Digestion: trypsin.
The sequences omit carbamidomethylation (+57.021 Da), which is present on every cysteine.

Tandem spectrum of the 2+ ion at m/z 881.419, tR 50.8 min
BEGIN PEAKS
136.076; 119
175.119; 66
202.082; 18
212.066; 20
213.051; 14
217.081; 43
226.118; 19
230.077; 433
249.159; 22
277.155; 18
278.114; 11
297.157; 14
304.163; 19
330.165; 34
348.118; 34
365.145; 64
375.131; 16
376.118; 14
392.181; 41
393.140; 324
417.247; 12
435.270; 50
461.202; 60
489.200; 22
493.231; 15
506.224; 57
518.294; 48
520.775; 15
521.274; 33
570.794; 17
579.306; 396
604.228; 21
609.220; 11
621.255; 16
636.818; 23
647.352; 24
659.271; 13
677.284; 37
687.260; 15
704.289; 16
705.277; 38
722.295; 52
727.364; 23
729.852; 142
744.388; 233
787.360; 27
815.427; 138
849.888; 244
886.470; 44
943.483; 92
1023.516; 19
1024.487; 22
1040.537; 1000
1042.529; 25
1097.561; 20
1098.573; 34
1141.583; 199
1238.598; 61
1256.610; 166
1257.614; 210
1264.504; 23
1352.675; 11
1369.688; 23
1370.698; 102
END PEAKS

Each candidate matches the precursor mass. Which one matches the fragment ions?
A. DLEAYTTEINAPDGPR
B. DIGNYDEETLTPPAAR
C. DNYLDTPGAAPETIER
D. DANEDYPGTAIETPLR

Answer: C, DNYLDTPGAAPETIER.

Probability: 99%
Identified fragments: y10 1040.537 | b2 230.077 | b3 393.140 | y6 744.388 | y12 iso1 1257.614 | y11 1141.583 | y12 1256.610 | y7 815.427 | Imm-Y 136.076 | y9 943.483 | y1 175.119 | a3 365.145 | y12-H2O 1238.598 | b4 506.224 | b6 722.295 | y4 518.294 | y8 886.470 | int. DT 217.081 | int. YLD 392.181 | b6-NH3 705.277 | int. LDT 330.165 | y6-NH3 727.364 | y13 1369.688 | int. YL-CO 249.159 | b4-NH3 489.200 | b5-NH3 604.228 | b2-H2O 212.066 | int. PGA 226.118 | y10-NH3 1023.516 | y2 304.163 | a2 202.082 | int. YL 277.155 | b5 621.255 | b6-H2O 704.289 | b3-H2O 375.131 | y10²⁺ 520.775 | int. YLDT 493.231 | b2-NH3 213.051 | int. PGAA 297.157 | b3-NH3 376.118 | y3 417.247 | y13-NH3 1352.675 | int. NY 278.114